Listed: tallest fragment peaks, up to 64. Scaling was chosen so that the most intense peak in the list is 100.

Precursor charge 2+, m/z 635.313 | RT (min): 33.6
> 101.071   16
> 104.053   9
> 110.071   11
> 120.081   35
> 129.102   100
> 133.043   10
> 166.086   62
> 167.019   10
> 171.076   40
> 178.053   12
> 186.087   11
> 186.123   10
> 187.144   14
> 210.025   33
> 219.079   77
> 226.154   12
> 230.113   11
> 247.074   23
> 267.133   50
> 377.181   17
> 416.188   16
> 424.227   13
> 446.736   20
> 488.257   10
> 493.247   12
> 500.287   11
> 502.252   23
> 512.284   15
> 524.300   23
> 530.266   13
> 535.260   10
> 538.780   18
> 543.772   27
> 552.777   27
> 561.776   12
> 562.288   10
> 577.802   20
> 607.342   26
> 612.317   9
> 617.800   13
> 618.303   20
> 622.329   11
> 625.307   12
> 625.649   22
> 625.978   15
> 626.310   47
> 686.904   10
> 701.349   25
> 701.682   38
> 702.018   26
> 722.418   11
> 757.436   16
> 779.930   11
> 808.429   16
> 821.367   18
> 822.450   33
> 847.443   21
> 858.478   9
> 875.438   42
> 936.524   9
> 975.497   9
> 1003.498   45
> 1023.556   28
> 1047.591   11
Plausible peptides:
1) DMSKRTGVQTF (0.99)
PTMs: none
Cleavages seen: 8 of 10
Protein match: Coatomer subunit alpha (COPA, P53621)
Protein positions: 277-287
Residues the ladder does not order: T6-V8
Peak assignments: 219.08 a2, 166.09 y1, 267.13 y2, 626.31 precursor-H2O++, 1003.50 b9, 875.44 b8, 120.08 immonium F, 1023.56 y9, 552.78 b10++, 543.77 b10-H2O++, 502.25 b9++, 247.07 b2, 847.44 a8, 618.30 b5, 577.80 y10++, 377.18 y3-H2O, 101.07 immonium Q, 808.43 y7, 512.28 y9++, 493.25 b9-H2O++, 230.11 int(QT), 936.52 y8, 975.50 a9, 104.05 immonium M

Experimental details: Biological source: Homo sapiens. The sample: material: prefrontal cortex, sarkosyl-insoluble filament extract; clinical group: FTLD-TDP type C; extract: sarkosyl-insoluble, chymotrypsin digest; fraction: 2. Proteolysis: chymotrypsin. The instrument was Q Exactive Plus, and the fragmentation method was HCD.